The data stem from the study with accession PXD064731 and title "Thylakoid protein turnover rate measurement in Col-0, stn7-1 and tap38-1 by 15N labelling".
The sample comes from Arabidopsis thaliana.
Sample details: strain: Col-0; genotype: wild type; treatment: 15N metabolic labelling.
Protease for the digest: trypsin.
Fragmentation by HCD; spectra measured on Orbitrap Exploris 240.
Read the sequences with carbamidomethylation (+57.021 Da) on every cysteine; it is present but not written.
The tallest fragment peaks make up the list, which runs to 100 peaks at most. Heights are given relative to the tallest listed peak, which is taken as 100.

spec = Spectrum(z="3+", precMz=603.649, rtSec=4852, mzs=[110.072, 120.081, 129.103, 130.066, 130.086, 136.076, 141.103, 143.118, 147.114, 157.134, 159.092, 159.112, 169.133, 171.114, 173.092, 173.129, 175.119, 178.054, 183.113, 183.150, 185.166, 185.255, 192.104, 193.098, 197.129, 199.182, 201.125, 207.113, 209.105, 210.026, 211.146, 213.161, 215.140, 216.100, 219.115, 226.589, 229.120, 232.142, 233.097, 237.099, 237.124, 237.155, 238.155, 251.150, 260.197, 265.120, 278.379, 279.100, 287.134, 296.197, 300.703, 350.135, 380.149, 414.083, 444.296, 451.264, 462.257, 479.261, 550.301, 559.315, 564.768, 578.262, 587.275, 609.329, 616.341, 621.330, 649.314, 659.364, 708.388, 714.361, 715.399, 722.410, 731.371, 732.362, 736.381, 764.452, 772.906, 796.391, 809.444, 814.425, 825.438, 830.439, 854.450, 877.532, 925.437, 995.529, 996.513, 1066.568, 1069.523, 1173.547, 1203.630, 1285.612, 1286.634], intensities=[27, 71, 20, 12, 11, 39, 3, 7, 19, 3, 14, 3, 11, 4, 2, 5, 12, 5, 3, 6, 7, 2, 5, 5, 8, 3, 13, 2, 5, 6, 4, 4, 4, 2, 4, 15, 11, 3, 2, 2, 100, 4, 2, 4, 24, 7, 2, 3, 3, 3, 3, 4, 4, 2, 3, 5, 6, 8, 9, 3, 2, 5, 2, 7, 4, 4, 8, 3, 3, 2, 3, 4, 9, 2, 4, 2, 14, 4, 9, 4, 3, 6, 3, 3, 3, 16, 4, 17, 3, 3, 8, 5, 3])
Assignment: TYDLLHAWSIFSDIK
Chance of being right: 99%
Cleavages seen: 12 of 14 | Protein: Probable methyltransferase PMT8 (At1g04430, Q940J9) | Protein positions: 521-535 | Neutral mass: 1807.925 Da
Assignments: a2 = 237.12 | immonium F = 120.08 | immonium Y = 136.08 | immonium H = 110.07 | y2 = 260.20 | y1-H2O = 129.10 | y1 = 147.11 | y9 = 1066.57 | y8 = 995.53 | y13++ = 772.91 | immonium W = 159.09 | internal SI = 201.13 | internal DL = 229.12 | y1-NH3 = 130.09 | y7 = 809.44 | internal DLLH = 479.26 | y10 = 1203.63 | b2 = 265.12 | y5 = 609.33 | y4 = 462.26 | internal HA = 209.11 | internal SI-CO = 173.13 | b3 = 380.15 | internal LH = 251.15 | internal FSD = 350.14 | y6 = 722.41 | b7-H2O = 796.39 | b7 = 814.43 | b9-H2O = 1069.52 | y14++ = 854.45 | internal YD = 279.10 | internal SI-H2O = 183.11 | y12++ = 715.40